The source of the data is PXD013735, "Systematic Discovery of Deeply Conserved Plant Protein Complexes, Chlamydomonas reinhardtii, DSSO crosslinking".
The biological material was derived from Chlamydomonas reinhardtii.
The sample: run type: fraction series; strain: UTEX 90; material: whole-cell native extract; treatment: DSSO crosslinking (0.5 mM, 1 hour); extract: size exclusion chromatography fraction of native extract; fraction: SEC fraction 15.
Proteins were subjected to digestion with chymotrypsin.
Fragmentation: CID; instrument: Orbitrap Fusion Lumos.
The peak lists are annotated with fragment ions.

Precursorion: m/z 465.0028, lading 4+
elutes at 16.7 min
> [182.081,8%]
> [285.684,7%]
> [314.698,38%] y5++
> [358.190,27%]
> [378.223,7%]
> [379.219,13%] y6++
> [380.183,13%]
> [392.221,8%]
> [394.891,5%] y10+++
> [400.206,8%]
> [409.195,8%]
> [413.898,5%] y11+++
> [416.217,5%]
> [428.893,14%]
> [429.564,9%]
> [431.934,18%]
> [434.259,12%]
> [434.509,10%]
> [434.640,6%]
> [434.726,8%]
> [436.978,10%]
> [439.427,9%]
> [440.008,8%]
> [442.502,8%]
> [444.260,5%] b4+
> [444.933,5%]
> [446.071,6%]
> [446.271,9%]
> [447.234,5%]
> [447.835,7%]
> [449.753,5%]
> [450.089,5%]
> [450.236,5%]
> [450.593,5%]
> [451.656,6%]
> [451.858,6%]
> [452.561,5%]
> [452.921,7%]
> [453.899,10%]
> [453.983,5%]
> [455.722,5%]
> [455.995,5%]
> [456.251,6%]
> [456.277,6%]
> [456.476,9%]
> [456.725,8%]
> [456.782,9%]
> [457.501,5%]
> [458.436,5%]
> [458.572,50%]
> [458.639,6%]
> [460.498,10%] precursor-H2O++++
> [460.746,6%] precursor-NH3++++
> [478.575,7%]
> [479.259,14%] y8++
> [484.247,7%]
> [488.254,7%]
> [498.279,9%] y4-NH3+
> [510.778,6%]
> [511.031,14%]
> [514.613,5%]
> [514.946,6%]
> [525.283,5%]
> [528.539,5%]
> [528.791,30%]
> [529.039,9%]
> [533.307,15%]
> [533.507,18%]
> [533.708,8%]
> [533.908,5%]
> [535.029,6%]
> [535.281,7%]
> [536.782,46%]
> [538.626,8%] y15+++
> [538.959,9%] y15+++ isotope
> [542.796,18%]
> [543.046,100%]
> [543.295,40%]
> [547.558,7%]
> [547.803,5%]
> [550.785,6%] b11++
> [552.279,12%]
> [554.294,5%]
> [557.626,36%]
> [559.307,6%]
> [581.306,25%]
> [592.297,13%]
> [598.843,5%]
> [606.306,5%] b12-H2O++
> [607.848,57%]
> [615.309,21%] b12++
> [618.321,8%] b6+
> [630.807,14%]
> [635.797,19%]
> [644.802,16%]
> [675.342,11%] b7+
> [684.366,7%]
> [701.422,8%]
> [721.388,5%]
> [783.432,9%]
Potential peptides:
1) SRLSSSGPKAEELPRSR, probability 0.90
Modifications: none
Elemental formula: C76H133N27O27
Monoisotopic mass: 1855.9864 Da
Precursor error: -2.3 ppm
Taxon: Chlamydomonas reinhardtii
Precursor neutral mass: 1855.982 Da
Specificity: one end was not made by the enzyme